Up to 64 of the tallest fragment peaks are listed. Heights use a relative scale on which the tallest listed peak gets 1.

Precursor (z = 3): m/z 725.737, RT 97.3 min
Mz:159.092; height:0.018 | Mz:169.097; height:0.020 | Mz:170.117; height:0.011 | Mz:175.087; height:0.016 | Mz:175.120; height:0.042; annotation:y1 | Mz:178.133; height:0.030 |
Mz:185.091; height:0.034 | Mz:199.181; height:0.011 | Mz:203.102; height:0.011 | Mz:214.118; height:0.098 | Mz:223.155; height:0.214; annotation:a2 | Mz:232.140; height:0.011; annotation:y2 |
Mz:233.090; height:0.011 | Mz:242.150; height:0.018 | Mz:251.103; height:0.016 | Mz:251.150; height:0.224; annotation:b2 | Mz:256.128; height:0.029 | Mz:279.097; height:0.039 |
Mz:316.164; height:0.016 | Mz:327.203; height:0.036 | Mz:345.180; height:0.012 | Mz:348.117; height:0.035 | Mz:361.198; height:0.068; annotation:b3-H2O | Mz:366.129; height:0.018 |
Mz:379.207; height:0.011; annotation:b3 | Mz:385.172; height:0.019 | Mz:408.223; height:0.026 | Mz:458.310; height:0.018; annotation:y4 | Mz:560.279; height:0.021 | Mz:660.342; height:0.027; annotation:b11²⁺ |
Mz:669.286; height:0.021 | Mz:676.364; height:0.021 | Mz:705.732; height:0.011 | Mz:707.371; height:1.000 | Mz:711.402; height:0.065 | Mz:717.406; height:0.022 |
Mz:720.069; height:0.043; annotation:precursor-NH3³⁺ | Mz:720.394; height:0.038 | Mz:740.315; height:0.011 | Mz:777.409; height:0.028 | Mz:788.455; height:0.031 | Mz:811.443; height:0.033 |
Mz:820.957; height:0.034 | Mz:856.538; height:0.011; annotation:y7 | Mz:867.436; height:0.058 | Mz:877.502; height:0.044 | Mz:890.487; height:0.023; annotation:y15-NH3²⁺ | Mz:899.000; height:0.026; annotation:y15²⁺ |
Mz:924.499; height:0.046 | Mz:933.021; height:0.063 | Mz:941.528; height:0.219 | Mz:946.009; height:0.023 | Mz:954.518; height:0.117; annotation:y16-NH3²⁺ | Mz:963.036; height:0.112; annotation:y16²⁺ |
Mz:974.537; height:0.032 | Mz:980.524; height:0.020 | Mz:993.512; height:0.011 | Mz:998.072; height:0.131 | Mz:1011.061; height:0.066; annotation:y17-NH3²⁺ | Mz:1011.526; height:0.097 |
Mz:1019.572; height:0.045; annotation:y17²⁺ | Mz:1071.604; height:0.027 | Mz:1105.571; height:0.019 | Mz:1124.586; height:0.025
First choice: HLQLAIRNDEELNK(carb)LLGR, 35%
Neutral mass: 2174.189 Da

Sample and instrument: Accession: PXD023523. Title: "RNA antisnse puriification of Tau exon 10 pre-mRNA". Source species: Homo sapiens. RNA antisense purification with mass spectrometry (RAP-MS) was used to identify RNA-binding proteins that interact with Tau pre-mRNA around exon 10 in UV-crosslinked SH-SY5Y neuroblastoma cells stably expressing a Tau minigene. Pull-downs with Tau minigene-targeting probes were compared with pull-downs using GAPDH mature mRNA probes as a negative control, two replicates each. Recorded for this sample: strain: SH-SY5Y; material: cells; genotype: stably expressing Tau minigene; treatment: Tau minigene pre-mRNA probe pull-down; extract: RNA antisense purification after UV crosslinking. Proteins were cut into peptides with trypsin. Peptides were fragmented with HCD and the spectra were recorded on Q Exactive HF.